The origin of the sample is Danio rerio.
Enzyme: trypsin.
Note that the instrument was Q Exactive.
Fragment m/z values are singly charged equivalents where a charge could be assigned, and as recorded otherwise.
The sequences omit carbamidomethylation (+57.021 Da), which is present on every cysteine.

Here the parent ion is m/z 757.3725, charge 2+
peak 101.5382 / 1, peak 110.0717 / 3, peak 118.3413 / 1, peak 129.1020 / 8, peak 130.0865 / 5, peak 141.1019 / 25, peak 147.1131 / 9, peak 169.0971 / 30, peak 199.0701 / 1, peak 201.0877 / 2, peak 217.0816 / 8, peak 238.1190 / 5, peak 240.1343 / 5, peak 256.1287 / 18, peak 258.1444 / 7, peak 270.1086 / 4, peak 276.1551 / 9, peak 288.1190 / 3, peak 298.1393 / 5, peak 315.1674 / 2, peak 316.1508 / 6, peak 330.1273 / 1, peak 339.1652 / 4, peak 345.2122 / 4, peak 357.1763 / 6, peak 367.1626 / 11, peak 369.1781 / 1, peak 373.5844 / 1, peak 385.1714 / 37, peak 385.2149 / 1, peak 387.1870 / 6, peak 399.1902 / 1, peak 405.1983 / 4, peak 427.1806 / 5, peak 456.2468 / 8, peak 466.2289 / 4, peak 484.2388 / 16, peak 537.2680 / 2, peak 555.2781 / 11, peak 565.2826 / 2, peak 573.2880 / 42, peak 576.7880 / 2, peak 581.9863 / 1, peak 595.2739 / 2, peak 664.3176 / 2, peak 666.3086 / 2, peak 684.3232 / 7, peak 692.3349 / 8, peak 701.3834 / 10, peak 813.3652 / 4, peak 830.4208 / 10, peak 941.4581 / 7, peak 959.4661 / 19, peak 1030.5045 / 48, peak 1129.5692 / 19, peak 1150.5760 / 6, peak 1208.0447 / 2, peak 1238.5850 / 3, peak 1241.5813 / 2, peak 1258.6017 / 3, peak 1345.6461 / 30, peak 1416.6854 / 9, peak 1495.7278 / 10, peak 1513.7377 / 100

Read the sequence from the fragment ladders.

Precursor record: m/z 757.3725 | charge 2+ | neutral mass 1512.730 Da.

y fragments, read from the C-terminus, starting with one water and one proton (19.018):
y1 147.1131: +128.0953 = K
y2 276.1551: +129.0420 = E
y3 405.1983: +129.0432 = E
y5 573.2880: +168.0897 = a gap, perhaps A + P
y6 701.3834: +128.0954 = K
y7 830.4208: +129.0374 = E
y8 959.4661: +129.0453 = E
y9 1030.5045: +71.0384 = A
y10 1129.5692: +99.0647 = V
y11 1258.6017: +129.0325 = E
y12 1345.6461: +87.0444 = S
y13 1416.6854: +71.0393 = A
The whole peptide (MH+) lies 97.05 above the last y ion, matching P

The b ladder begins at 1.007 (a proton) and is read from the N-terminus:
b2 169.0971: +168.0898 = a gap, perhaps A + P
b3 256.1287: +87.0316 = S
b4 385.1714: +129.0427 = E
b5 484.2388: +99.0674 = V
b6 555.2781: +71.0393 = A
b7 684.3232: +129.0451 = E
b8 813.3652: +129.0420 = E
b9 941.4581: +128.0929 = K
b? 1238.5850: +297.1269 = a gap, not read here
Last b ion to whole peptide (MH+, less water): 257.14 = a gap, perhaps E + K, or R + T

Combined: PASEVAEEK[gap 168.0897]EEK. These steps give only the mass of each gap.

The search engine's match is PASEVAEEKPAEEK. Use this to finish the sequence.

168.0897 Da is PA, whose residues add up to 168.090.
Whole peptide: calculated 1512.731 Da, measured 1512.730.

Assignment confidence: very high, 99%
Fragment ions: 147.1131 [y(1)], 276.1551 [y(2)], 405.1983 [y(3)], 573.2880 [y(5)], 701.3834 [y(6)], 830.4208 [y(7)], 959.4661 [y(8)], 1030.5045 [y(9)], 1129.5692 [y(10)], 1258.6017 [y(11)], 1345.6461 [y(12)], 1416.6854 [y(13)], 169.0971 [b(2)], 256.1287 [b(3)], 385.1714 [b(4)], 484.2388 [b(5)], 555.2781 [b(6)], 684.3232 [b(7)], 813.3652 [b(8)], 941.4581 [b(9)], 1238.5850 [b(12)], 129.1020 [y(1)-H2O], 130.0865 [y(1)-NH3], 258.1444 [y(2)-H2O], 387.1870 [y(3)-H2O], 1241.5813 [y(11)-NH3], 664.3176 [y(12)-H2O(2+)], 238.1190 [b(3)-H2O], 367.1626 [b(4)-H2O], 466.2289 [b(5)-H2O], 537.2680 [b(6)-H2O], 666.3086 [b(7)-H2O], 141.1019 [a(2)], 357.1763 [a(4)], 456.2468 [a(5)], 1513.7377 [prec], 199.0701 [int. SE-H2O], 201.0877 [int. AE], 217.0816 [int. SE], 270.1086 [int. ASE-H2O], 288.1190 [int. ASE], 298.1393 [int. PAE], 316.1508 [int. SEV], 330.1273 [int. AEE], 427.1806 [int. PAEE]